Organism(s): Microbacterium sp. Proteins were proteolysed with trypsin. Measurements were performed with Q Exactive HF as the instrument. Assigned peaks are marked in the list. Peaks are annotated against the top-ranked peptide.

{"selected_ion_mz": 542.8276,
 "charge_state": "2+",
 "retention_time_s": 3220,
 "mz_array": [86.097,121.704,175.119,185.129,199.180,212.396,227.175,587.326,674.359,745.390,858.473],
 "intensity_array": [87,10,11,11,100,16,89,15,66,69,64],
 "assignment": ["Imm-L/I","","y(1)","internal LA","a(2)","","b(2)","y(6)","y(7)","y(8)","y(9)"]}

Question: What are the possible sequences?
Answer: LLLASGANAVR (confidence 99%)